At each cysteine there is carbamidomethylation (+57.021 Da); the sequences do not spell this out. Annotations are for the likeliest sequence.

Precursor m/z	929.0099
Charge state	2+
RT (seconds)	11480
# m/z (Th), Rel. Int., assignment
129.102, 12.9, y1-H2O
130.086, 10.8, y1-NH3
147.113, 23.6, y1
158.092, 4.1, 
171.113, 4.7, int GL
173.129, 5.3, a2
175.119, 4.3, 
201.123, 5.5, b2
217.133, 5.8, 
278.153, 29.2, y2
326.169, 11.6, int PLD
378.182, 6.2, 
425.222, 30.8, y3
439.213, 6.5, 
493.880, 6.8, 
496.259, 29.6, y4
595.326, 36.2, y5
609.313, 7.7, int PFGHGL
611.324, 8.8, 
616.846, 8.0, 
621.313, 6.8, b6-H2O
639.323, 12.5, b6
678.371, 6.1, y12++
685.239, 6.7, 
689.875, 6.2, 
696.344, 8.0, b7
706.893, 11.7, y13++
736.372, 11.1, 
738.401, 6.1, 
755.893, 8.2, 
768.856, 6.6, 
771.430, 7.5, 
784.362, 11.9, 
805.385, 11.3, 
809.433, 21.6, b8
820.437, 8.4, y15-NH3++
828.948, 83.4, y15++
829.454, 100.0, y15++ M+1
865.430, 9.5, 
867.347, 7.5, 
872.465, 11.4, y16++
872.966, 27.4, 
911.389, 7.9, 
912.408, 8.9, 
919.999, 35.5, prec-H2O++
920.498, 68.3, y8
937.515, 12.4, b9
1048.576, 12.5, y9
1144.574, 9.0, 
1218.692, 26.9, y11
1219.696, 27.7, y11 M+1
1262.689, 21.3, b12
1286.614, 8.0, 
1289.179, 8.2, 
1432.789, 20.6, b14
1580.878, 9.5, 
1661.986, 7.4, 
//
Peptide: ISPFGHGLKPLDVAFMK, 99%
PTMs: none
Formula: C88H137N21O21S
Calculated mass: 1856.0019 Da
Precursor mass error: +1.8 ppm
Explained intensity: 75%
Source protein: Septin-2 (SEPTIN2, Q15019)
Position in protein: 153-169
Precursor neutral mass: 1856.005 Da

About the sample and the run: Source organism: Homo sapiens. Conditions of this sample: material: peripheral blood mononuclear cell nuclear extract; treatment: none (nuclear proteome); extract: nuclear extract, FASP digest; method: label-free, SAX fractionation; fraction: SAX pH 6. Fragmentation method: HCD.